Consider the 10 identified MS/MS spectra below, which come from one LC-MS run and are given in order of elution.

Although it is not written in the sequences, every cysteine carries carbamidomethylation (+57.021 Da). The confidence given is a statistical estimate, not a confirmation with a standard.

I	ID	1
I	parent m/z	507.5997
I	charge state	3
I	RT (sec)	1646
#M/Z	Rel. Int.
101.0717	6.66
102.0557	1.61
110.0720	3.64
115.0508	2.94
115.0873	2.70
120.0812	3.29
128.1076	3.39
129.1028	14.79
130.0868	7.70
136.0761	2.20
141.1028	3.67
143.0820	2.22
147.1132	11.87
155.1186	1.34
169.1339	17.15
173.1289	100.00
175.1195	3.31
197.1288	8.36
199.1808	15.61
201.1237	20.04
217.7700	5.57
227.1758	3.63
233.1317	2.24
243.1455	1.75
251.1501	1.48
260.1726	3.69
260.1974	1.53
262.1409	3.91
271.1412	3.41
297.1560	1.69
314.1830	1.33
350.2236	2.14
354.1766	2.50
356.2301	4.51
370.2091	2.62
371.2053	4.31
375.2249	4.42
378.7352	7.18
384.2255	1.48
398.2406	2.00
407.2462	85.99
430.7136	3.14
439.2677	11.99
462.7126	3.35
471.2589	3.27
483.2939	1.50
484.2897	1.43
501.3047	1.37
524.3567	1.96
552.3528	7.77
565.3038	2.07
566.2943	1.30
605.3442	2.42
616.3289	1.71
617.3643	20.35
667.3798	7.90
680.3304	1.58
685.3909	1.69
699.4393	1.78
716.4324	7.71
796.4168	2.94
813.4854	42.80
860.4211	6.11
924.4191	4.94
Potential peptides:
- IIK(gg)QPM(ox)DM(ox)GTIK, probability 90%
Source protein: Bromodomain-containing protein 2 (BRD2, P25440)
Observed mass: 1519.777 Da
Peak assignments:
147.1132  y1
260.1974  y2
565.3038  y5
680.3304  y6
924.4191  y8
462.7126  y8^2
227.1758  b2
129.1028  y1-H2O
130.0868  y1-NH3
201.1237  y4-NH3^2
501.3047  y5-CH4SO
616.3289  y6-CH4SO
860.4211  y8-CH4SO
430.7136  y8-CH4SO^2
199.1808  a2
101.0717  imm Q

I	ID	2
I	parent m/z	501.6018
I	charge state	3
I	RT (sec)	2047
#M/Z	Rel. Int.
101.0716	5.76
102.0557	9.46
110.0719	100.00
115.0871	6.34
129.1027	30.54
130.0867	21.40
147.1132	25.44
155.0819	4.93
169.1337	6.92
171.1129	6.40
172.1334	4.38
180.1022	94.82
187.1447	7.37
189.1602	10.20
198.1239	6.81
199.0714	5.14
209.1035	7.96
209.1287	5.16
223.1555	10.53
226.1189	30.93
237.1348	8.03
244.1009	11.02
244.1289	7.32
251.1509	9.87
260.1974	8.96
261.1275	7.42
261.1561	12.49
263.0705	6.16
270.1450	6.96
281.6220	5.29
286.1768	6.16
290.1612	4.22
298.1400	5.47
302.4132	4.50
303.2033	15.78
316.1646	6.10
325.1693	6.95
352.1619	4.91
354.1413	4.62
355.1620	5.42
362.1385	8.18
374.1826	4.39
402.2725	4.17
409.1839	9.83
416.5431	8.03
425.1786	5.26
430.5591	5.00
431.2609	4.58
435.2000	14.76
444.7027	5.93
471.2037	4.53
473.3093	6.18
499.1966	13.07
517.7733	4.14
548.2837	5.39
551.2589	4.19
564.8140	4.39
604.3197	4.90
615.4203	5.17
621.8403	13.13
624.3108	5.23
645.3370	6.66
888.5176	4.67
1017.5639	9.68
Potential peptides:
- LM(ox)PQEGSEK(gg)IIK, probability 90%
Source protein: Nesprin-1 (SYNE1, Q8NF91)
Observed mass: 1501.784 Da
Peak assignments:
147.1132  y1
260.1974  y2
187.1447  y3^2
615.4203  y4
888.5176  y7
1017.5639  y8
621.8403  y10^2
261.1275  b2
129.1027  y1-H2O
130.0867  y1-NH3
101.0716  imm Q
102.0557  imm E

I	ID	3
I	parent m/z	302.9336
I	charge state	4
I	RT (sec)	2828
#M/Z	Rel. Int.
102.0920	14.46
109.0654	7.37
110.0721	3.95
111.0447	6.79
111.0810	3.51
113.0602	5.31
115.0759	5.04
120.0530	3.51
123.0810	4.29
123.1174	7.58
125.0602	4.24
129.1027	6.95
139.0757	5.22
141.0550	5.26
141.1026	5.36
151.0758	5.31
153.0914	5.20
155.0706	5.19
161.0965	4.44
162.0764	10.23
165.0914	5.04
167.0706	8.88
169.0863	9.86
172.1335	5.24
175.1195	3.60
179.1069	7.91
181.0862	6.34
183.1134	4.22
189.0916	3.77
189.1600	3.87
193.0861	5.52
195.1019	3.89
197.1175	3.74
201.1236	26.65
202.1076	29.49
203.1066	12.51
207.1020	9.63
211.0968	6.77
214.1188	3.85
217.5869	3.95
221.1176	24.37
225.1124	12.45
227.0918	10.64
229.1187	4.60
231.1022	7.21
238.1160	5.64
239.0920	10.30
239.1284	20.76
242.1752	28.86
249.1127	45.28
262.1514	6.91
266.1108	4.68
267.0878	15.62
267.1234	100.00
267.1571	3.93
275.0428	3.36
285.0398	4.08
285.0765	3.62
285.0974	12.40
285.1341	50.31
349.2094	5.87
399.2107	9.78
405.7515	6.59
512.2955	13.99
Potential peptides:
- LDILK(gg)IHSR, probability 90%
Source protein: 26S proteasome regulatory subunit 8 (PSMC5, P62195)
Observed mass: 1207.705 Da
Peak assignments:
175.1195  y1
262.1514  y2
399.2107  y3
512.2955  y4
229.1187  b2
201.1236  a2
110.0721  imm H

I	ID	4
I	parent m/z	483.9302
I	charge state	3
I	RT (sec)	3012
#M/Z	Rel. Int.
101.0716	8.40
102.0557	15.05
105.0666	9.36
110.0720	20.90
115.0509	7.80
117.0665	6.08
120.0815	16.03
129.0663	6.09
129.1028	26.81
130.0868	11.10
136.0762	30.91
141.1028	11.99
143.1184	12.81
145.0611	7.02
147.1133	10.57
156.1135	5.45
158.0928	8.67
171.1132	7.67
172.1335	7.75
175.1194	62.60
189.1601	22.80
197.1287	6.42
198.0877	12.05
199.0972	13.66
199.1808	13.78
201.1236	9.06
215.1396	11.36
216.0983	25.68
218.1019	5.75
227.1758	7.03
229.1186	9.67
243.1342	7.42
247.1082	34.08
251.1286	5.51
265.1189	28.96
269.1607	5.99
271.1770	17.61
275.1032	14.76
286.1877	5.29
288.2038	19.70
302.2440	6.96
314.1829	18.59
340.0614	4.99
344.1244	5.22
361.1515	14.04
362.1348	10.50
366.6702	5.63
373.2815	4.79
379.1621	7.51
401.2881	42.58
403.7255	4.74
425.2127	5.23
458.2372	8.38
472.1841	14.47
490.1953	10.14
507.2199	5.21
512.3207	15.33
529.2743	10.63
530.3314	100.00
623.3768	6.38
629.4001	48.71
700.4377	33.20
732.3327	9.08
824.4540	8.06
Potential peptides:
- EYSQK(gg)AVEILR, probability 99%
Source protein: E3 ubiquitin-protein ligase UBR4 (UBR4, Q5T4S7)
Observed mass: 1448.769 Da
Peak assignments:
175.1194  y1
288.2038  y2
401.2881  y3
530.3314  y4
629.4001  y5
700.4377  y6
158.0928  y1-NH3
271.1770  y2-NH3
512.3207  y4-H2O
275.1032  b2-H2O
362.1348  b3-H2O
490.1953  b4-H2O
732.3327  b5-H2O
366.6702  b5-H2O^2
102.0557  a1
265.1189  a2
143.1184  int(AV-CO)
171.1132  int(AV)
198.0877  int(SQ-H2O)
199.1808  int(IL-CO)
201.1236  int(VE-CO)
215.1396  int(EI-CO)
216.0983  int(SQ)
227.1758  int(IL)
229.1186  int(VE)
243.1342  int(EI)
286.1877  int(K(gg)A-CO)
314.1829  int(K(gg)A)
361.1515  int(YSQ-H2O)
379.1621  int(YSQ)
458.2372  int(SQK(gg))
529.2743  int(SQK(gg)A)
101.0716  imm Q
136.0762  imm Y

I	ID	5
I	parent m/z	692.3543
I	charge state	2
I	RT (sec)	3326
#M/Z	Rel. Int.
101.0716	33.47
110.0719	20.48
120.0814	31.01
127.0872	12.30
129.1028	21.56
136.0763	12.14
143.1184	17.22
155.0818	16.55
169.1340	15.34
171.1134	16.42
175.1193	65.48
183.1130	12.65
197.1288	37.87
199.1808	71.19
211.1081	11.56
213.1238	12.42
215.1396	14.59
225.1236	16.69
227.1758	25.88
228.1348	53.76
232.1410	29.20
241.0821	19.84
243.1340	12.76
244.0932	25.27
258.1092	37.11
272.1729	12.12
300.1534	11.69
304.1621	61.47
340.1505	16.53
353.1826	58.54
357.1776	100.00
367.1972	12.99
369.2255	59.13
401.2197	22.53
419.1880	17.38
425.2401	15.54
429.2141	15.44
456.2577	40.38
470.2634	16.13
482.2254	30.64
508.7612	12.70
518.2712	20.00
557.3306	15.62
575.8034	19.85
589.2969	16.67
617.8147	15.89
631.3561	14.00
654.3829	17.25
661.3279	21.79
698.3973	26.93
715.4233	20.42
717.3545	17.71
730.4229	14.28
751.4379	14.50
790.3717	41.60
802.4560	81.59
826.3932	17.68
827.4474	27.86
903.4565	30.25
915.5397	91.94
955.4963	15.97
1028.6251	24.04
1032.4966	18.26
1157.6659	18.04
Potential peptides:
- (pyro)-QFGLQEK(gg)SPPR, probability 99%
Source protein: Lipase maturation factor 2 (LMF2, Q9BU23)
Observed mass: 1382.694 Da
Peak assignments:
175.1193  y1
272.1729  y2
369.2255  y3
456.2577  y4
698.3973  y5
955.4963  y7
429.2141  b4
401.2197  a4
101.0716  imm Q
120.0814  imm F

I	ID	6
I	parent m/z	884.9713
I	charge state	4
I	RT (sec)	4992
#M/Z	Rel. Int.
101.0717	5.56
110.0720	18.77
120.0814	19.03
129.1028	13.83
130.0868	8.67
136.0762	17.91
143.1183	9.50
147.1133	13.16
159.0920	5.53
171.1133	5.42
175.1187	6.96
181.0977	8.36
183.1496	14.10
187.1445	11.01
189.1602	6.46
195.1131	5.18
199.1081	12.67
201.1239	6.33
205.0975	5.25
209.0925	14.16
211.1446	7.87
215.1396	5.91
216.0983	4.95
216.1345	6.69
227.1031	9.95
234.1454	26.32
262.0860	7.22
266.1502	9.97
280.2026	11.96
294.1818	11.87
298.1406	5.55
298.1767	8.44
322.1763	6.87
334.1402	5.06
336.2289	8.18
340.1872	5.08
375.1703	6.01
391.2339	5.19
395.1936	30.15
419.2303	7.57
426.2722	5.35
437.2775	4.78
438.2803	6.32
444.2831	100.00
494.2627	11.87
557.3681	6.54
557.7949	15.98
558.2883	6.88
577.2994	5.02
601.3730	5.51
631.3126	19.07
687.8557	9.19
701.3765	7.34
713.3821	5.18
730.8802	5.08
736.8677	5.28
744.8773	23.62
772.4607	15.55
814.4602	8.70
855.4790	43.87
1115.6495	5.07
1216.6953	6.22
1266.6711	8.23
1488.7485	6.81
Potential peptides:
- EPLPPIQQHIWNM(ox)LNPPAEVTTK(gg)SQIPLSK, probability 90%
Source protein: X-ray repair cross-complementing protein 5 (XRCC5, P13010)
Observed mass: 3535.856 Da
Peak assignments:
147.1133  y1
234.1454  y2
444.2831  y4
557.3681  y5
772.4607  y7
1115.6495  y9
1216.6953  y10
855.4790  y15^2
227.1031  b2
340.1872  b3
129.1028  y1-H2O
130.0868  y1-NH3
216.1345  y2-H2O
426.2722  y4-H2O
209.0925  b2-H2O
322.1763  b3-H2O
419.2303  b4-H2O
199.1081  a2
183.1496  int(PL-CO)
195.1131  int(PP)
201.1239  int(VT)
211.1446  int(PL)
216.0983  int(SQ)
262.0860  int(NM(ox))
266.1502  int(PPA)
298.1406  int(PAE)
298.1767  int(PLS)
375.1703  int(NM(ox)L)
395.1936  int(PPAE)
494.2627  int(PPAEV)
701.3765  int(PPIQQH)
101.0717  imm Q
110.0720  imm H
159.0920  imm W

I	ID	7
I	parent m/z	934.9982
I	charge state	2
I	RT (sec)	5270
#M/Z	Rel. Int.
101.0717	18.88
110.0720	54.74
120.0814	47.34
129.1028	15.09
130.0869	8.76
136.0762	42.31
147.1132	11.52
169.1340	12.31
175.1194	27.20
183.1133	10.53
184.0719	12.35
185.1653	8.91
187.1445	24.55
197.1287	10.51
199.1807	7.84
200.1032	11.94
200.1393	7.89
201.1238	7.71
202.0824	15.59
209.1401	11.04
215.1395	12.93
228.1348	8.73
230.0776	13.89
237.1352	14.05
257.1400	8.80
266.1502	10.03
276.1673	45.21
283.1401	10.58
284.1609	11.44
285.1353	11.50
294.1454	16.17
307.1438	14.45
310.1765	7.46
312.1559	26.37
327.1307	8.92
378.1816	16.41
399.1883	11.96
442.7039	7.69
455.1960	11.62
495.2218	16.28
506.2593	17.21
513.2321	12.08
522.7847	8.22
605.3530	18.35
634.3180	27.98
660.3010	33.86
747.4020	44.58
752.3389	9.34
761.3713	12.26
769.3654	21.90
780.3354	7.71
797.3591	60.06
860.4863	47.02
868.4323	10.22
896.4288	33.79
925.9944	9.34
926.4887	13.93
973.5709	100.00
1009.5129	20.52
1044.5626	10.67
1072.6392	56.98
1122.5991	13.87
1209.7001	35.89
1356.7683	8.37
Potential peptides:
- (pyro)-QSISNFHVLLLQTETR, probability 99%
Source protein: Formin-binding protein 4 (FNBP4, Q8N3X1)
Observed mass: 1867.982 Da
Peak assignments:
175.1194  y1
276.1673  y2
506.2593  y4
634.3180  y5
747.4020  y6
860.4863  y7
973.5709  y8
1072.6392  y9
1209.7001  y10
605.3530  y10^2
1356.7683  y11
312.1559  b3
399.1883  b4
513.2321  b5
660.3010  b6
797.3591  b7
896.4288  b8
1009.5129  b9
1122.5991  b10
294.1454  b3-H2O
495.2218  b5-H2O
780.3354  b7-NH3
284.1609  a3
769.3654  a7
868.4323  a8
925.9944  precursor-H2O^2
926.4887  precursor-NH3^2
183.1133  int(SI-H2O)
184.0719  int(SN-H2O)
201.1238  int(SI)
202.0824  int(SN)
209.1401  int(HV-CO)
237.1352  int(HV)
257.1400  int(FH-CO)
285.1353  int(FH)
101.0717  imm Q
110.0720  imm H
120.0814  imm F

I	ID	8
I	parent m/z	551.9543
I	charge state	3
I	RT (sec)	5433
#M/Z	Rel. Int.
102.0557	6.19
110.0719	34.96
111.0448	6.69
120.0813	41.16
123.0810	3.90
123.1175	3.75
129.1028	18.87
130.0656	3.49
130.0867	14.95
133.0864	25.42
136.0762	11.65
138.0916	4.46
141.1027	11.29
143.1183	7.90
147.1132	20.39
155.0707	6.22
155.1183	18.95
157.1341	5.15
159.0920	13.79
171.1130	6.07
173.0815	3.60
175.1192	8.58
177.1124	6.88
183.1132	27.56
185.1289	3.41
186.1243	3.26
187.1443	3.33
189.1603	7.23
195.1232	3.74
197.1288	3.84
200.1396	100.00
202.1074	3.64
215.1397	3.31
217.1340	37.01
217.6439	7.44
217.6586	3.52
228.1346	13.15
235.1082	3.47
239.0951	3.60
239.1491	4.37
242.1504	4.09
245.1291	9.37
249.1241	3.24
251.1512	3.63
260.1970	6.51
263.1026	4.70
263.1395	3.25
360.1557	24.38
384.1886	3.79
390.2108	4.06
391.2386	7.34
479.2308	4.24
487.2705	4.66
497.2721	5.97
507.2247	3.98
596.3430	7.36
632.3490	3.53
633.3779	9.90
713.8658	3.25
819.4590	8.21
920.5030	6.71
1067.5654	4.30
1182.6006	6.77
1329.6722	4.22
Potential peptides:
- NLPFDFTWK(gg)MLK, probability 99%
Source protein: Heterogeneous nuclear ribonucleoprotein M (HNRNPM, P52272)
Observed mass: 1652.841 Da
Peak assignments:
147.1132  y1
260.1970  y2
391.2386  y3
633.3779  y4
819.4590  y5
920.5030  y6
1067.5654  y7
1182.6006  y8
1329.6722  y9
713.8658  y10^2
228.1346  b2
129.1028  y1-H2O
130.0867  y1-NH3
200.1396  a2
360.1557  int(PFD)
487.2705  int(K(gg)ML)
507.2247  int(PFDF)
120.0813  imm F
159.0920  imm W

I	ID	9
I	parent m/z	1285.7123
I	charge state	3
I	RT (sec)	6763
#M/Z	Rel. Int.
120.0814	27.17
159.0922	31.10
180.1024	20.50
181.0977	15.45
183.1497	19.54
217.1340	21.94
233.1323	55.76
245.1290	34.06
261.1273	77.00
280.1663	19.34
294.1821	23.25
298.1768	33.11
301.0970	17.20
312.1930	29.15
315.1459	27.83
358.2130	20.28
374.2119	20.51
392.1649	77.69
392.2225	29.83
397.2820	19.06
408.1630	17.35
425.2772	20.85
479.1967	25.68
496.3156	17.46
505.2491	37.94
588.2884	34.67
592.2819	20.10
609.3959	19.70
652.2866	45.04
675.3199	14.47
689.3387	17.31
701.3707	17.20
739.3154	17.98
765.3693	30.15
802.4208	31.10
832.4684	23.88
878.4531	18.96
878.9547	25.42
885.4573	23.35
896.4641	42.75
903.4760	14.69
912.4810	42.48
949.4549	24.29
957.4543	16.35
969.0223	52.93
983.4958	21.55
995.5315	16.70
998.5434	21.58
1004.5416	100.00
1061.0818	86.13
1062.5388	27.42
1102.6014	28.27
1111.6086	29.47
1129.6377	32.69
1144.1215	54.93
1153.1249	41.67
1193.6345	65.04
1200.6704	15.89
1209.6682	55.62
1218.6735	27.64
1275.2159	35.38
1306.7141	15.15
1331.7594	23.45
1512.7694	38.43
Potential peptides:
- WQFEHTKPTPFLPTLIALTTLLLPISPFM(ox)LM(ox)IL, probability 90%
Source protein: NADH-ubiquinone oxidoreductase chain 2 (MT-ND2, P03891)
Observed mass: 3854.115 Da
Peak assignments:
392.2225  y3
896.4641  y7
983.4958  y8
1193.6345  y10
1306.7141  y11
315.1459  b2
957.4543  b7
1512.7694  b12
912.4810  b15^2
969.0223  b16^2
1004.5416  b17^2
1061.0818  b18^2
1111.6086  b19^2
1218.6735  b21^2
1275.2159  b22^2
1331.7594  b23^2
374.2119  y3-H2O
832.4684  y7-CH4SO
1129.6377  y10-CH4SO
903.4760  b15-H2O^2
995.5315  b17-H2O^2
1102.6014  b19-H2O^2
1153.1249  b20-H2O^2
1209.6682  b21-H2O^2
217.1340  int(PF-CO)
233.1323  int(M(ox)L-CO)
245.1290  int(PF)
261.1273  int(M(ox)L)
280.1663  int(PIS-H2O)
294.1821  int(LPT-H2O)
298.1768  int(PIS)
312.1930  int(LPT)
358.2130  int(PFL)
392.1649  int(PFM(ox))
408.1630  int(M(ox)LM(ox))
425.2772  int(LPTL)
479.1967  int(SPFM(ox))
496.3156  int(PTLIA)
505.2491  int(PFM(ox)L)
609.3959  int(PTLIAL)
652.2866  int(PFM(ox)LM(ox))
689.3387  int(PISPFM(ox))
765.3693  int(PFM(ox)LM(ox)I)
120.0814  imm F
159.0922  imm W

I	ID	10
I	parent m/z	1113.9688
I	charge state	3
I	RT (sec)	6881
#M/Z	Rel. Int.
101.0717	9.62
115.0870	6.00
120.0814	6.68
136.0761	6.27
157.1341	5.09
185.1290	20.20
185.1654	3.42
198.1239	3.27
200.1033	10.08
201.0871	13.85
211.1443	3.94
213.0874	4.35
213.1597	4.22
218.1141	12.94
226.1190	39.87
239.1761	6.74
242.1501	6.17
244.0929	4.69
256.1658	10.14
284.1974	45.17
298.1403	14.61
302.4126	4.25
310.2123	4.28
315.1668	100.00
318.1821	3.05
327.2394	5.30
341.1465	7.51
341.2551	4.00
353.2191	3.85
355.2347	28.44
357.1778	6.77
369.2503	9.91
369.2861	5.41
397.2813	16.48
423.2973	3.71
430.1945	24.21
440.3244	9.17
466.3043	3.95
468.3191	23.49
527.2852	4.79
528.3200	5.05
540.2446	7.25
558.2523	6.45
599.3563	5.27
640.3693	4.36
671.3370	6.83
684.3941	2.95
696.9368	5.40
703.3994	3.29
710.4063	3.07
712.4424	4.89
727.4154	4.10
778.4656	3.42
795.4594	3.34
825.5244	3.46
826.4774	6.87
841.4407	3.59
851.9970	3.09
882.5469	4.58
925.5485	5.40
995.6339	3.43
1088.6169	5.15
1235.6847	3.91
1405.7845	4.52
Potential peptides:
- ALVIAPLFGIAQVVYFLGIAESLLGLLQDPQA, probability 90%
Source protein: Mitochondrial glutamate carrier 1 (SLC25A22, Q9H936)
Observed mass: 3338.885 Da
Peak assignments:
218.1141  y2
315.1668  y3
430.1945  y4
558.2523  y5
671.3370  y6
841.4407  y8
185.1290  b2
284.1974  b3
397.2813  b4
468.3191  b5
825.5244  b8
882.5469  b9
995.6339  b10
200.1033  y2-H2O
201.0871  y2-NH3
298.1403  y3-NH3
540.2446  y5-H2O
157.1341  a2
369.2861  a4
440.3244  a5
185.1654  int(LV-CO)
198.1239  int(PQ-CO)
211.1443  int(PL)
213.0874  int(DP)
213.1597  int(LV)
226.1190  int(PQ)
242.1501  int(LQ)
244.0929  int(QD)
318.1821  int(LFG)
341.1465  int(QDP)
355.2347  int(LLQ)
357.1778  int(LQD)
528.3200  int(PLFGI)
599.3563  int(PLFGIA)
101.0717  imm Q
120.0814  imm F
136.0761  imm Y

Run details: The sample was sourced from Homo sapiens. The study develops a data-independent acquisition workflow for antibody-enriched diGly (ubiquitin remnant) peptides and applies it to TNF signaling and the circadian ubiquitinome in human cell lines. Sample details: strain: U2OS; material: cells; treatment: MG132 (proteasome inhibitor); dose: 10 µM; time: 4 h; medium: DMEM with 10% fetal bovine serum; extract: diGly (K-ε-GG) antibody enrichment; fraction: pool P2. Protein cleavage by trypsin. Instrument and fragmentation method: Q Exactive, HCD.